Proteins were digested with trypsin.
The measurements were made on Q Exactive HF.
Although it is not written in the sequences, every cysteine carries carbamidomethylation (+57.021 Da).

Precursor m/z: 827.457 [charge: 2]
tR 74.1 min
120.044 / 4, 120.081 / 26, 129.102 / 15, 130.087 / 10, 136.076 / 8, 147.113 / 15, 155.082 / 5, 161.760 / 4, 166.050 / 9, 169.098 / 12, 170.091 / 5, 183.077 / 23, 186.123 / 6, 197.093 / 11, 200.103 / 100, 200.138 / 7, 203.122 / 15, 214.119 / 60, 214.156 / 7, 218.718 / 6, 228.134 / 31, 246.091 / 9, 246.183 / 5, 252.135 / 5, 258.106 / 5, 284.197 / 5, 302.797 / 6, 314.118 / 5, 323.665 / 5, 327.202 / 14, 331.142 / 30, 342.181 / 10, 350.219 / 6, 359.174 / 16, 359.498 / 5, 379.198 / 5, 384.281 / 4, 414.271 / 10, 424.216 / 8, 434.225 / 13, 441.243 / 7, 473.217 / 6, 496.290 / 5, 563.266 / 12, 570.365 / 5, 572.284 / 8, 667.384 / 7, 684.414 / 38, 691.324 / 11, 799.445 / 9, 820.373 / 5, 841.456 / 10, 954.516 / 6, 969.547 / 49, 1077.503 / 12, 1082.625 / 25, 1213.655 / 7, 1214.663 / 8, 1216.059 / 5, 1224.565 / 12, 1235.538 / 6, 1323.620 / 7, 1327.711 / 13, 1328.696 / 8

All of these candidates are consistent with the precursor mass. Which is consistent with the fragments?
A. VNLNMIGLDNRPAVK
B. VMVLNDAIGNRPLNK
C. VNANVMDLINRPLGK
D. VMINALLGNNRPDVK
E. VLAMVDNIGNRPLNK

Option: A; peptide: VNLNMIGLDNRPAVK. Matched b and y ions stand at 14 for A, 1 for B, 5 for C, 2 for D and 2 for E.

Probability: 99%
Matched peaks:
ion	m/z
b2	214.119
y9	969.547
y6	684.414
y10	1082.625
int. LNM	359.174
y1-18	129.102
y1	147.113
b3	327.202
y12	1327.711
b2-17	197.093
y4	414.271
y1-17	130.087
y7	799.445
y11 isotope	1214.663
b4-17	424.216
b5	572.284
y11	1213.655
b4	441.243
y6-17	667.384
a2	186.123
int. NLNM	473.217
int. IGL	284.197
y2	246.183
y5	570.365
Likely also present: AQMVFGSIEQEASEK [z=2] - b2 200.103, b3 331.142, y4 434.225, y5 563.266, y6 691.324, y10 1077.503, y11 1224.565